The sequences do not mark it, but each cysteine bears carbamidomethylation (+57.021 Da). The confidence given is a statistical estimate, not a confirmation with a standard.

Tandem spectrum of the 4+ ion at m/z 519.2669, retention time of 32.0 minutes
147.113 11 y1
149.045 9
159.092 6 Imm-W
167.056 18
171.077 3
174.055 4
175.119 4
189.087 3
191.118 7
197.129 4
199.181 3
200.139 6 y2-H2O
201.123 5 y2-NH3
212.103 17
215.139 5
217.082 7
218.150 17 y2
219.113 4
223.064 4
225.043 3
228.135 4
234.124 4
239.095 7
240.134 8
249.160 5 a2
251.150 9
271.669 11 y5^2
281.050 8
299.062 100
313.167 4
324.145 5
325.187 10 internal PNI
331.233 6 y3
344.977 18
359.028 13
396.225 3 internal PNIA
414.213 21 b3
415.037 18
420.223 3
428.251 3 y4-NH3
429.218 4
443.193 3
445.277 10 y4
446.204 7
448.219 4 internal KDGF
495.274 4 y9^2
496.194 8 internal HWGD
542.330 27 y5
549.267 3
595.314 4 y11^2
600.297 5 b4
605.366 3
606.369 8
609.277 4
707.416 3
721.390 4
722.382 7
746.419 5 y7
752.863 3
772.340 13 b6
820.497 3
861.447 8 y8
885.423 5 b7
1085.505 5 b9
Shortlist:
1. YLHWGDLAEKDGFPNIAK [very strong, 99%]
Mods: none | Elemental formula: C97H140N24O27 | Precursor error: +3.1 ppm | Matched intensity: 37% | Bond coverage: 12 of 17 | Protein: Rubrerythrin (Cthe_1771, A3DGB3) | Location: 26-43 | Precursor neutral mass: 2073.038 Da | Order taken from the database: Y1-H3, G5-D6, A8-E9, G12-F13

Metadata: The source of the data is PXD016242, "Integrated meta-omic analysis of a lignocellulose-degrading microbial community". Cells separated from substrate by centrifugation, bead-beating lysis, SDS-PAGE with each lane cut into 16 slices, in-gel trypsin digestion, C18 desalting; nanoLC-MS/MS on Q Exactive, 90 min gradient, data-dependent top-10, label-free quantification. Sample details: organism: SEM1b microbial consortium (Ruminiclostridium thermocellum, Coprothermobacter proteolyticus, Methanothermobacter thermautotrophicus and others); material: cells from culture; medium: spruce cellulose medium; time: 13 h. enzyme=trypsin. Instrument: Q Exactive (fragmentation by HCD).